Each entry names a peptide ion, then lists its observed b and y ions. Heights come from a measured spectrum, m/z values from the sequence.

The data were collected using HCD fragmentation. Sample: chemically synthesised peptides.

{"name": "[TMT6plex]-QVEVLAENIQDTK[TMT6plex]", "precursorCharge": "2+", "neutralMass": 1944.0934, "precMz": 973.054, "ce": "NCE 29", "ions": [[358.2288,50,"b1"],[376.2757,25,"y1"],[457.2972,38,"b2"],[477.3234,100,"y2"],[586.3398,50,"b3"],[592.3503,25,"y3"],[685.4082,50,"b4"],[720.4089,25,"y4"],[798.4922,50,"b5"],[869.5294,25,"b6"],[947.5359,25,"y6"],[998.5720,25,"b7"],[1076.5785,25,"y7"],[1112.6149,12,"b8"],[1147.6156,50,"y8"],[1225.6990,25,"b9"],[1260.6997,38,"y9"],[1359.7681,25,"y10"],[1468.7845,50,"b11"],[1488.8107,25,"y11"],[1587.8792,25,"y12"]]}

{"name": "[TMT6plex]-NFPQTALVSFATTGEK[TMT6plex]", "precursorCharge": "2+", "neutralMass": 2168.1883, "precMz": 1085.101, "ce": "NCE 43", "ions": [[344.2131,100,"b1"],[376.2757,31,"y1"],[491.2816,44,"b2"],[505.3183,6,"y2"],[562.3398,17,"y3"],[588.3343,4,"b3"],[663.3875,12,"y4"],[716.3929,13,"b4"],[764.4351,12,"y5"],[817.4406,14,"b5"],[835.4723,9,"y6"],[888.4777,18,"b6"],[982.5406,5,"y7"],[1001.5618,9,"b7"],[1069.5728,13,"y8"],[1100.6301,4,"b8"],[1168.6411,5,"y9"],[1187.6622,2,"b9"],[1281.7252,2,"y10"],[1352.7623,2,"y11"]]}

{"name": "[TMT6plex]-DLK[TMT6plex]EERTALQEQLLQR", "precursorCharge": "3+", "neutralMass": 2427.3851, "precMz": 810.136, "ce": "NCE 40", "ions": [[175.1190,100,"y1"],[303.1775,10,"y2"],[345.1971,59,"b1"],[416.2616,9,"y3"],[458.2812,10,"b2"],[472.7945,4,"b4^2"],[529.3456,5,"y4"],[537.3158,6,"b5^2"],[615.3663,4,"b6^2"],[657.4042,27,"y5"],[678.3913,11,"y11^2"],[742.9126,15,"y12^2"],[786.4468,8,"y6"],[821.9800,7,"b10^2"],[886.5013,24,"b11^2"],[944.5817,7,"b4"],[950.5306,19,"b12^2"],[1027.5895,9,"y8"],[1042.6049,7,"y15^2"],[1098.6266,6,"y9"],[1127.6440,13,"b15^2"],[1199.6743,9,"y10"]]}

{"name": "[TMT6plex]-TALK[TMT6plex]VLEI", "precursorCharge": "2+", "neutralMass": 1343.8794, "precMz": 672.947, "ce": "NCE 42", "ions": [[132.1019,2,"y1"],[261.1445,2,"y2"],[331.2179,47,"b1"],[402.2550,69,"b2"],[436.8021,100,"b4^2"],[486.3363,79,"b5^2"],[515.3391,53,"b3"],[542.8784,42,"b6^2"],[607.3997,35,"b7^2"],[830.5549,12,"y5"],[872.5970,4,"b4"],[943.6389,6,"y6"],[971.6653,1,"b5"],[1014.6760,8,"y7"]]}

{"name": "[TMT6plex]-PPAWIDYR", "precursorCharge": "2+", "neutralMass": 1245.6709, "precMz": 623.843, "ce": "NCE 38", "ions": [[175.1190,11,"y1"],[327.2230,2,"b1"],[338.1823,100,"y2"],[495.3128,7,"b3"],[681.3922,8,"b4"],[794.4763,2,"b5"],[909.5032,20,"b6"],[920.4625,5,"y7"]]}

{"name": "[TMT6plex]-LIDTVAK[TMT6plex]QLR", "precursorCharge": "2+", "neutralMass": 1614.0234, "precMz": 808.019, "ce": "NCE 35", "ions": [[175.1190,40,"y1"],[288.2030,7,"y2"],[343.2543,100,"b1"],[416.2616,9,"y3"],[456.3383,38,"b2"],[522.8400,49,"y7^2"],[571.3653,80,"b3"],[600.3918,8,"b7^2"],[664.4211,14,"b8^2"],[672.4130,13,"b4"],[720.9631,15,"b9^2"],[771.4814,18,"b5"],[773.5195,9,"y4"],[842.5185,6,"b6"],[844.5566,12,"y5"],[1044.6727,48,"y7"],[1159.6996,17,"y8"],[1272.7837,26,"y9"],[1440.9191,12,"b9"]]}

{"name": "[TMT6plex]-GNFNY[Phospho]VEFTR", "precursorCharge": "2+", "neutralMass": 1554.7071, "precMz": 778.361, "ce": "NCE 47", "ions": [[175.1190,100,"y1"],[276.1666,25,"y2"],[287.1917,35,"b1"],[401.2346,56,"b2"],[423.2350,34,"y3"],[548.3030,34,"b3"],[552.2776,10,"y4"],[662.3459,98,"b4"],[894.3757,2,"y6"],[905.3756,18,"b5"],[1004.4440,4,"b6"],[1133.4866,3,"b7"]]}

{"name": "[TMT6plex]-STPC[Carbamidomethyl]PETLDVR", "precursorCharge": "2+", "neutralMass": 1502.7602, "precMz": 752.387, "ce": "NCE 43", "ions": [[175.1190,31,"y1"],[274.1874,100,"y2"],[317.2022,19,"b1"],[389.2143,2,"y3"],[418.2499,15,"b2"],[603.3461,3,"y5"],[675.3333,9,"b4"],[829.4414,3,"y7"],[901.4287,2,"b6"],[1086.5248,2,"y9"]]}

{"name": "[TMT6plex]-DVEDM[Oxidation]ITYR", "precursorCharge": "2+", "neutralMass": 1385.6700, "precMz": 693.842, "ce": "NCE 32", "ions": [[175.1190,43,"y1"],[338.1823,10,"y2"],[345.1971,36,"b1"],[439.2299,7,"y3"],[444.2656,13,"b2"],[552.3140,7,"y4"],[573.3082,18,"b3"],[688.3351,100,"b4"],[699.3494,15,"y5"],[835.3705,18,"b5"],[943.4189,5,"y7"],[948.4546,8,"b6"],[1042.4874,8,"y8"],[1049.5022,5,"b7"],[1212.5656,5,"b8"]]}